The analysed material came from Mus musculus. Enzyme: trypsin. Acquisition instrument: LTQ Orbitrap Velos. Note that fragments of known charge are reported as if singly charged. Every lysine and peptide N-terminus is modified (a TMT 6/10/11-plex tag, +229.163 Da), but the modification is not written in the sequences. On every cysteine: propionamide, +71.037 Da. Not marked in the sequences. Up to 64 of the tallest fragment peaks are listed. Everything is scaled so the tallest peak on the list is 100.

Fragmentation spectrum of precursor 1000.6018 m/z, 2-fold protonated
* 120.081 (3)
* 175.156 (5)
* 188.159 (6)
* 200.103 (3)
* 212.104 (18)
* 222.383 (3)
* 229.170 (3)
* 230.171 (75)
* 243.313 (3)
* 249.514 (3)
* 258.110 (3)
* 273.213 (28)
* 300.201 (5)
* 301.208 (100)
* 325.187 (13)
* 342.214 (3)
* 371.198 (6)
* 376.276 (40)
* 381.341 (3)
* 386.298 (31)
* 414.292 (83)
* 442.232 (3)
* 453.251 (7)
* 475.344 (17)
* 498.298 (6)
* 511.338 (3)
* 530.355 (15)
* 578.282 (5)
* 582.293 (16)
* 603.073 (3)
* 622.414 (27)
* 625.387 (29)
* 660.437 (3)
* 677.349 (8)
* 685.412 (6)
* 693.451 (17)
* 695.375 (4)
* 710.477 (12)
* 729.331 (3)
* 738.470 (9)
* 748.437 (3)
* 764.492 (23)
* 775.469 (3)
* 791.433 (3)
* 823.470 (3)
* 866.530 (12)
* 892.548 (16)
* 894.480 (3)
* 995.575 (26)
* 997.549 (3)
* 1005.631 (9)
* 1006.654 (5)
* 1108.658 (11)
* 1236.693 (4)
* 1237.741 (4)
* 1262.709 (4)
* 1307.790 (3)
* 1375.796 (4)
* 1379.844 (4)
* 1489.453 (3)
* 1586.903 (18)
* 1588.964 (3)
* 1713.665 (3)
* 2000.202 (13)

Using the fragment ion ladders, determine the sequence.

With m/z 1000.6018 and charge 2+, the precursor has a neutral mass of 1999.189 Da.

y ladder as read from the C-terminus, with water plus a proton (19.018) as the base:
y1 376.276: +357.258 = K(+229.16)
y2 475.344: +99.068 = V
y3 622.414: +147.070 = F
y4 693.451: +71.037 = A
y5 764.492: +71.041 = A
y6 892.548: +128.056 = Q
y7 1005.631: +113.083 = L/I
y 1586.903: +581.272 = an unread stretch
Final y -> MH+: 413.29 = maybe A + L/I, after taking off the terminal +229.16; order not shown

With a proton (1.007) as the starting point, the b ladder from the N-terminus reads:
b1 301.208: +300.201 = A with the terminal +229.16
b2 414.292: +113.084 = L/I
b4 625.387: +211.095 = maybe N + P; order not shown
b5 738.470: +113.083 = L/I
b6 866.530: +128.060 = Q
b7 995.575: +129.045 = E
b8 1108.658: +113.083 = L/I

From these steps alone: AL[211.095 Da]LQELQAAFVK. Read L as L or I.

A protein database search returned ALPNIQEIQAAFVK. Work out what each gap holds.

PN accounts for the 211.095 gap (calc. 211.096).
Peptide mass: 1999.187 Da (calculated).

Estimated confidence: secure
Matched peaks: 301.208 b1+, 414.292 b2+, 230.171 intact tag, 376.276 y1+, 386.298 a2+, 625.387 b4+, 273.213 a1+, 622.414 y3+, 995.575 b7+, 764.492 y5+, 212.104 int PN, 1586.903 y12+, 475.344 y2+, 693.451 y4+, 892.548 y6+, 582.293 int PNIQE, 325.187 int LPN, 2000.202 prec+, 866.530 b6+, 710.477 a5+, 1108.658 b8+, 738.470 b5+, 1005.631 y7+, 695.375 int PNIQEI, 200.103 int QA, 258.110 int QE, 442.232 int EIQA, 120.081 imm F